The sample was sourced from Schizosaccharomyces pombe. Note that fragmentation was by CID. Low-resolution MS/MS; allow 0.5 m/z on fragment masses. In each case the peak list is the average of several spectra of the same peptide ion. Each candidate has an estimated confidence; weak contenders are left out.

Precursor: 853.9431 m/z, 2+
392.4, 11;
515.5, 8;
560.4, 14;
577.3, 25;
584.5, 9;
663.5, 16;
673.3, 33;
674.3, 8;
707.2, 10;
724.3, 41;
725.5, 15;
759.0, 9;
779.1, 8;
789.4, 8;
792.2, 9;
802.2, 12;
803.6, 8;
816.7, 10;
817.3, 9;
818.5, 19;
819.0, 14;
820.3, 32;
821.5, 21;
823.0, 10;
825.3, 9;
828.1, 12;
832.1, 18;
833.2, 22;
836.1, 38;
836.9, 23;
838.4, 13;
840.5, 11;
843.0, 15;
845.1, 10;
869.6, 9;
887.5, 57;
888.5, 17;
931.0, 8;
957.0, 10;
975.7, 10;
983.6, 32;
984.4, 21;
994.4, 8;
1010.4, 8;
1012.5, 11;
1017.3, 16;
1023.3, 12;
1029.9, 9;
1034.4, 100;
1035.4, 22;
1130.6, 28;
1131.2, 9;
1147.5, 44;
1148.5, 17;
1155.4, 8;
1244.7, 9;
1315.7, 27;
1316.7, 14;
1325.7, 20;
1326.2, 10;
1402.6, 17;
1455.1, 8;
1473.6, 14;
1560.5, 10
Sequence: LFDALLFYFNASASK - confident, 99%
Modifications: none
Chemical formula: C83H119N17O22
Monoisotopic mass: 1705.8716 Da
Matched intensity: 55%
Bonds covered: 9 of 14
Protein: Lysine-specific histone demethylase 1 (lsd1, Q9Y802)
Stretches of unproven order: L1-L5, S14-K15
Assigned peaks: y4 = 392.4, y6 = 577.3, y7 = 724.3, y8 = 887.5, y9 = 1034.4, y10 = 1147.5, b5 = 560.4, b6 = 673.3, b7 = 820.3, b8 = 983.6, b9 = 1130.6, b10 = 1244.7, b11 = 1315.7, b12 = 1402.6, b13 = 1473.6, y7-NH3 = 707.2, b7-NH3 = 803.6, p-H2O++ = 845.1, b6 M+1 = 674.3, y8 M+1 = 888.5, b8 M+1 = 984.4, y9 M+1 = 1035.4, y10 M+1 = 1148.5, b11 M+1 = 1316.7